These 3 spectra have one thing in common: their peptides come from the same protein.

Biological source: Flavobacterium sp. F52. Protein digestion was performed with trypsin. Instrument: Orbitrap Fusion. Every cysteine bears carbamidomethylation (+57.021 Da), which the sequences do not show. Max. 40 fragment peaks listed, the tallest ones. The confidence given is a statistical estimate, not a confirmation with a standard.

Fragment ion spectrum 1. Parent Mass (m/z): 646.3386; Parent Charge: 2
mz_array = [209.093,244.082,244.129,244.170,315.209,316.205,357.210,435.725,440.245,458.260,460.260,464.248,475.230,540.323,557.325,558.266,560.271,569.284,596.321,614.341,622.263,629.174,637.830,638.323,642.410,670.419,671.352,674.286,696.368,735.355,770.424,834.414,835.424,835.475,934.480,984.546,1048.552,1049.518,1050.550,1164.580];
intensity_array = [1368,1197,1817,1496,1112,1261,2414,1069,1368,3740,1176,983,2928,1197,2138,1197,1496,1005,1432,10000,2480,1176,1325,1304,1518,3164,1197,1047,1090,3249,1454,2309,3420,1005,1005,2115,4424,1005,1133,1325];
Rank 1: KDITVIM[+15.9949]CAPK (firm)
Annotation: y2 = 244.170, y4 = 475.230, y5 = 622.263, y6 = 735.355, y7 = 834.414, y9 = 1048.552, b2 = 244.129, b3 = 357.210, b4 = 458.260, b5 = 557.325, b6 = 670.419, y5-CH4SO = 558.266, y6-CH4SO = 671.352, y7-CH4SO = 770.424, y9-CH4SO = 984.546, b4-H2O = 440.245, precursor-CH4SO++ = 614.341, precursor-NH3++ = 637.830

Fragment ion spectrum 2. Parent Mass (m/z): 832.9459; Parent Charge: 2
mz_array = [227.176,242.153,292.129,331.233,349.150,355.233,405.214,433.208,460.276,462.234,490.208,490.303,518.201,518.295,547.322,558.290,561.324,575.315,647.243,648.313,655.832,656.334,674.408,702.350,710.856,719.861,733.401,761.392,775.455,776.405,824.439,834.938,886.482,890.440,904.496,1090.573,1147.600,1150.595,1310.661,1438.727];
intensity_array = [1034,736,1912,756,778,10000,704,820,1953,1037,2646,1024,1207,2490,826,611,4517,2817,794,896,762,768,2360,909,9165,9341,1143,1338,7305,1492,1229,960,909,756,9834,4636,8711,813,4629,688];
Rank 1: LIQYGWETITEALK (firm)
Annotation: y3 = 331.233, y4 = 460.276, y5 = 561.324, y6 = 674.408, y7 = 775.455, y8 = 904.496, y9 = 1090.573, y10 = 1147.600, y11 = 1310.661, y11++ = 655.832, y12 = 1438.727, y12++ = 719.861, y13++ = 776.405, b2 = 227.176, b3 = 355.233, b4 = 518.295, b5 = 575.315, b6 = 761.392, b7 = 890.440, y8-H2O = 886.482, y12-H2O++ = 710.856, b5-NH3 = 558.290, a4 = 490.303, a5 = 547.322, a6 = 733.401, precursor-NH3++ = 824.439, internal QY = 292.129, internal QYG = 349.150, internal IQY = 405.214, internal IQYG = 462.234, y11++ isotope = 656.334

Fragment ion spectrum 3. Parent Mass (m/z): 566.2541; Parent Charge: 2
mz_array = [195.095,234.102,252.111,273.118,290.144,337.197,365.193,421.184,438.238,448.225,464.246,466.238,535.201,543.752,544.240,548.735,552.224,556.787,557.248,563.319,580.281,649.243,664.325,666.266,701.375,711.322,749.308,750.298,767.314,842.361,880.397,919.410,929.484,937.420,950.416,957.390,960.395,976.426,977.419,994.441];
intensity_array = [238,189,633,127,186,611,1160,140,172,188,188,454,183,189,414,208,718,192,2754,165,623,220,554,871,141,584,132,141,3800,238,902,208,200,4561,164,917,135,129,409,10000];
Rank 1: HGGITNMMDR (firm)
Annotation: y2 = 290.144, y3 = 421.184, y4 = 552.224, y5 = 666.266, y6 = 767.314, y7 = 880.397, y8 = 937.420, y9 = 994.441, b3 = 252.111, b4 = 365.193, b5 = 466.238, b6 = 580.281, b7 = 711.322, b8 = 842.361, b9 = 957.390, y2-NH3 = 273.118, y4-NH3 = 535.201, y5-NH3 = 649.243, y6-H2O = 749.308, y8-H2O = 919.410, y9-H2O = 976.426, y9-NH3 = 977.419, b5-H2O = 448.225, a4 = 337.197, precursor-H2O++ = 557.248

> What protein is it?
Ketol-acid reductoisomerase (NADP(+)) (ilvC, A0A444VYI4, Flavobacterium anhuiense).

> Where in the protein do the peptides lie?
KDITVIMCAPK (145-155), LIQYGWETITEALK (253-266), HGGITNMMDR (267-276).

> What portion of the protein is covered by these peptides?
Covered residues: 35/489 (7%).